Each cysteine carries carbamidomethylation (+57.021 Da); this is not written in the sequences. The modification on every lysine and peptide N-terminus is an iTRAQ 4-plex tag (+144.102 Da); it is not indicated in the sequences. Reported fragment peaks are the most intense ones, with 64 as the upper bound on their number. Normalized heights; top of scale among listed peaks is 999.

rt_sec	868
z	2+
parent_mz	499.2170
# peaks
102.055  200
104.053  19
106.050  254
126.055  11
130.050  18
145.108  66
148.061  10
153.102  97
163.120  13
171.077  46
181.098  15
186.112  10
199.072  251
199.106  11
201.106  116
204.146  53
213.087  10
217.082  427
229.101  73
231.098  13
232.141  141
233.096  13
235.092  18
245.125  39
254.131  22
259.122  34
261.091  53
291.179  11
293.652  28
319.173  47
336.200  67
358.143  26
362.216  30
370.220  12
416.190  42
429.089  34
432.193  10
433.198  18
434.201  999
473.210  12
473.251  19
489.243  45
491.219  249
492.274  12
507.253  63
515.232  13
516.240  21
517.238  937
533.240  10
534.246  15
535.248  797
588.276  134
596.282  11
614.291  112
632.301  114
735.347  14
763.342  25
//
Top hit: SSDTPMES
P(correct): 99%
Other candidates: none found
Mods: only the fixed ones | Calculated monoisotopic mass: 996.4192 Da | Error: +0.3 ppm | Explained intensity: 78% | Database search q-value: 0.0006 | Protein match: Periodic tryptophan protein 1 homolog (PWP1, Q13610) | Location: 494-501 | Precursor neutral mass: 996.419 Da | Residues whose order the peaks leave open: none
Identified fragments:
102.055 → immonium E
104.053 → immonium M
106.050 → y1
145.108 → whole tag
181.098 → internal TP-18
199.106 → internal TP
201.106 → internal PM-28
204.146 → a1
217.082 → y2-18
229.101 → internal PM
232.141 → b1
233.096 → internal ME-28
235.092 → y2
261.091 → internal ME
291.179 → a2
319.173 → b2
358.143 → internal PME
416.190 → b3-18
434.201 → b3
507.253 → a4
517.238 → b4-18
535.248 → b4
614.291 → b5-18
632.301 → b5
735.347 → a6
763.342 → b6

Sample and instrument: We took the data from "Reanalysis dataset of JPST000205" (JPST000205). Source species: Homo sapiens. The sample: strain: HCT116; material: cells; health: colorectal cancer; itraq mix: metastatic clone (116, 117) vs non-metastatic parent clone (114, 115). Digest: trypsin. The mass spectrometer was LTQ Orbitrap Velos.